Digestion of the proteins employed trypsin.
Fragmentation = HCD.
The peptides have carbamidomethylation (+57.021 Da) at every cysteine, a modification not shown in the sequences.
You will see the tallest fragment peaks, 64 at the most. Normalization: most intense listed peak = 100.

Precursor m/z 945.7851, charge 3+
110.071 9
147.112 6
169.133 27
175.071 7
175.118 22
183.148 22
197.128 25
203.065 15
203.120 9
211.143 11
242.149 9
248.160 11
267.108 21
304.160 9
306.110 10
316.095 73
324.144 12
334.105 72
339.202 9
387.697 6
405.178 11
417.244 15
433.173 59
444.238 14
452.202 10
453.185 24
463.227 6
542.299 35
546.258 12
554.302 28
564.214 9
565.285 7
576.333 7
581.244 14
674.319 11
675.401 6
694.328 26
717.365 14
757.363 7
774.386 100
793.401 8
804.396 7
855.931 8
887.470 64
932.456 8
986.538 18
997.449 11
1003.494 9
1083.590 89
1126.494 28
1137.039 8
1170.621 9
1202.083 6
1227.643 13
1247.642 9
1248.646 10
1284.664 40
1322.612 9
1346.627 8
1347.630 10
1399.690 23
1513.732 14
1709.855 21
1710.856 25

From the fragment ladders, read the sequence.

Precursor (3+) at m/z 945.7851: neutral mass 2834.333 Da.

y fragments, read from the C-terminus, starting with one water and one proton (19.018):
y1 175.118: +156.100 = R
y2 304.160: +129.042 = E
y3 417.244: +113.084 = L/I
y4 554.302: +137.058 = H
y5 717.365: +163.063 = Y
y6 774.386: +57.021 = G
y7 887.470: +113.084 = L/I
y8 986.538: +99.068 = V
y9 1083.590: +97.052 = P
y10 1170.621: +87.031 = S
y11 1227.643: +57.022 = G
y12 1284.664: +57.021 = G
y13 1399.690: +115.026 = possibly D
y14 1513.732: +114.042 = N
y16 1709.855: +196.123 = a gap (could be P + V, in either order)
Subtract the last y ion from the whole peptide (MH+): 1125.49 = residues not identified by this step

Stepping through the b ions from the N-terminus, beginning from a proton (1.007):
b2 203.065: +202.058 = a gap (could be A + M, or D + S, in either order)
b3 334.105: +131.040 = M
b4 433.173: +99.068 = V
b5 546.258: +113.085 = L/I
b6 674.319: +128.061 = Q
b8 997.449: +323.130 = a gap (could be H + W, in either order)
b9 1126.494: +129.045 = E
b11 1322.612: +196.118 = a gap (could be P + V, in either order)

So far the sequence reads [gap 202.058]MVLQ[gap 323.130]E[gap 196.118]N[gap 115.026]GGSPVLGYHLER, with masses in place of the unread parts. Read L as L or I.

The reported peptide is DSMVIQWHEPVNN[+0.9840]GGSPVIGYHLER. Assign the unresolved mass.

DS accounts for the 202.058 gap (calc. 202.059).
WH accounts for the 323.130 gap (calc. 323.138).
PV accounts for the 196.118 gap (calc. 196.121).
N[+0.9840] accounts for the 115.026 gap (calc. 115.027).
Whole peptide: calculated 2834.345 Da, measured 2834.333.

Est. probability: 90%
Annotated peaks: immonium H 110.071, int. PV-CO 169.133, a(2) 175.071, y(1) 175.118, int. PV 197.128, b(2) 203.065, int. IQ 242.149, int. HE 267.108, y(2) 304.160, a(3) 306.110, b(3)-H2O 316.095, int. WH 324.144, b(3) 334.105, y(6)^2 387.697, a(4) 405.178, y(3) 417.244, b(4) 433.173, y(7)^2 444.238, int. QWH 452.202, int. WHE 453.185, int. HEPV 463.227, y(9)^2 542.299, b(5) 546.258, y(4) 554.302, int. IQWH 565.285, int. QWHE 581.244, b(6) 674.319, y(5) 717.365, y(14)^2 757.363, y(6) 774.386, y(7) 887.470, y(8) 986.538, b(8) 997.449, y(9) 1083.590, b(9) 1126.494, y(20)-NH3^2 1137.039, y(10) 1170.621, y(21)^2 1202.083, y(11) 1227.643, y(12) 1284.664, b(11) 1322.612, y(13) 1399.690, y(14) 1513.732, y(16) 1709.855, y(16) 13C 1710.856